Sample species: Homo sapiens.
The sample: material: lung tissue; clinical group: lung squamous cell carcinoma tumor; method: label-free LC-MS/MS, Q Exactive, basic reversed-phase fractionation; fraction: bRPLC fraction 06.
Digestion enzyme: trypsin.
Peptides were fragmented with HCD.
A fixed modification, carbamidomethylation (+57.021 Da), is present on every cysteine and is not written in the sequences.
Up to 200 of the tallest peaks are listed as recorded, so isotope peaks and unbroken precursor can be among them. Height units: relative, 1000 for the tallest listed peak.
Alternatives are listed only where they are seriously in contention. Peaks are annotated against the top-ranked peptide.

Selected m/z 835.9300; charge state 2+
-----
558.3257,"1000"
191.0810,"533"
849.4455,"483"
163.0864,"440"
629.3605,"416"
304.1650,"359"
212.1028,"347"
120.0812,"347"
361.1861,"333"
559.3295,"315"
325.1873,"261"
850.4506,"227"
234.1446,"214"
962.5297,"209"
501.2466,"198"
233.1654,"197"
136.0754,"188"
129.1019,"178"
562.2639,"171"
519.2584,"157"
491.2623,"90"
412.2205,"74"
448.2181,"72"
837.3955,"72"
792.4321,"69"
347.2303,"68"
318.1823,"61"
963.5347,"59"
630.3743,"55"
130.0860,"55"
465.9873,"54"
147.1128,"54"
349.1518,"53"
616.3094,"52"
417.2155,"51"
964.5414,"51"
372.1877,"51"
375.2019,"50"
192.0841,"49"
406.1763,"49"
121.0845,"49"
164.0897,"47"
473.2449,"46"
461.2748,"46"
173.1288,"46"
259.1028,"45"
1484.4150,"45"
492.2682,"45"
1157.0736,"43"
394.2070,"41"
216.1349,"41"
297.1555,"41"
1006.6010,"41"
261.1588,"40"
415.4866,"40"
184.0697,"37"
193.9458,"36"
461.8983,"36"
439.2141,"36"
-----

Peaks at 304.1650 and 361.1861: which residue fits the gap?
Subtraction gives 57.0211, which matches the residue mass of glycine (G) (57.0215).

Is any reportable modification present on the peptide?
Yes, this peptide has carbamylation on the N-terminus.

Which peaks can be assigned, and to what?
imm. F at 120.0812, imm. F isotope at 121.0845, y1-H2O at 129.1019, y1-NH3 at 130.0860, imm. Y at 136.0754, y1 at 147.1128, a1 at 163.0864, a1 isotope at 164.0897, b1 at 191.0810, b1 isotope at 192.0841, internal-PN at 212.1028, y2-H2O at 216.1349, internal-FI-CO at 233.1654, y2 at 234.1446, internal-GSGG at 259.1028, internal-FI at 261.1588, b2 at 304.1650, internal-GFI at 318.1823, internal-PNL at 325.1873, y3 at 347.2303, internal-SGGF at 349.1518, b3 at 361.1861, internal-GGFI at 375.2019, internal-PNLS at 412.2205, b4 at 448.2181, y4 at 461.2748, y5 at 558.3257, y5 isotope at 559.3295, b6 at 562.2639, y6 at 629.3605, y7 at 792.4321, y8 at 849.4455, y8 isotope at 850.4506, y9 at 962.5297, y9 isotope at 963.5347, y9 2nd isotope at 964.5414

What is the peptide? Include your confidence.
(+43.01)-FLGSGGFIGYAPNLSK
Estimated confidence: 99%
Next best: none found

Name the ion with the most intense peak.
The signal at m/z 558.3257 corresponds to y5, namely the last 5 residues (PNLSK), charge 1+.